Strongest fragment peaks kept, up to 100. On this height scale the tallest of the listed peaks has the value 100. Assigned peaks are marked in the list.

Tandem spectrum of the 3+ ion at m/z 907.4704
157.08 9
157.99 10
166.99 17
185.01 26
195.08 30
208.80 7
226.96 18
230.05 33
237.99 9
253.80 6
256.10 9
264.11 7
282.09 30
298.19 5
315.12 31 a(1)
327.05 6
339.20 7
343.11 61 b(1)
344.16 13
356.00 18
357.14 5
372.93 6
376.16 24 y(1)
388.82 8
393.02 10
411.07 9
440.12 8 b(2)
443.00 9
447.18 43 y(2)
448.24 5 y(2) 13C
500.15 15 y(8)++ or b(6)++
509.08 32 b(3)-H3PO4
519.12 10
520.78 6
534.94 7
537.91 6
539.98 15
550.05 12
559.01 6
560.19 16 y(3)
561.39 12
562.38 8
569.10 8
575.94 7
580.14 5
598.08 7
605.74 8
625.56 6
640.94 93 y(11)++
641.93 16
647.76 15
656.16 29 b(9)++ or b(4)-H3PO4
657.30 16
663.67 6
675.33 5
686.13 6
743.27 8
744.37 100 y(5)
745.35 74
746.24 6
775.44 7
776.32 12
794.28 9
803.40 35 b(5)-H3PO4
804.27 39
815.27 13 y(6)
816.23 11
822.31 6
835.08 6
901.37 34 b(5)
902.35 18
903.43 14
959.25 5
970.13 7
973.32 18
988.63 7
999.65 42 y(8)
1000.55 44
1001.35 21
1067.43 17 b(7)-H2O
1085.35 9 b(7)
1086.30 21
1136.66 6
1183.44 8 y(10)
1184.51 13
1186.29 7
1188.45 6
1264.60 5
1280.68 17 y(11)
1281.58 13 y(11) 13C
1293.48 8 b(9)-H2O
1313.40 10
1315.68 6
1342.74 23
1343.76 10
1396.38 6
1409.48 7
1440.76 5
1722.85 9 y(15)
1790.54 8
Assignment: [TMT6plex]-IPS[Phospho]FFPSPEEPPSPSAPSIAK[TMT6plex]
Est. probability: 0.85
Also possible: [TMT6plex]-IPSFFPS[Phospho]PEEPPSPSAPSIAK[TMT6plex] (0.10)
The peaks do not settle the modification site.
Mods: a TMT 6/10/11-plex tag on the N-terminus, phosphorylation on S3 and a TMT 6/10/11-plex tag on K21
Theoretical neutral mass: 2719.3916 Da
Precursor mass error: -0.8 ppm
Matched intensity: 41%
Cleavages seen: 13 of 20
Protein: A-kinase anchor protein 13 (AKAP13, Q12802)
Taxon: Homo sapiens
Observed mass: 2719.389 Da

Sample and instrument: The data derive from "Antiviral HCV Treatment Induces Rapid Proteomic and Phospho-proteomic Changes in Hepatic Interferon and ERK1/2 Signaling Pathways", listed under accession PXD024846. organism=Homo sapiens. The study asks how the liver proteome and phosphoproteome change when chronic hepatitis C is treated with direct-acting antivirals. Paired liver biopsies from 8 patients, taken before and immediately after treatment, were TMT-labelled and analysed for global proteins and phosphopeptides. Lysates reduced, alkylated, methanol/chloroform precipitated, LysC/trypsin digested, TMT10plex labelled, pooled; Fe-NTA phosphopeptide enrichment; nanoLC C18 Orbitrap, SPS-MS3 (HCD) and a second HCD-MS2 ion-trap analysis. The sample: material: liver biopsy; clinical group: chronic hepatitis C virus infection; treatment: before and after direct-acting antiviral therapy mixed in TMT plex. Instrument: Orbitrap Fusion. Fragment masses are of low resolution, good to about 0.5 m/z.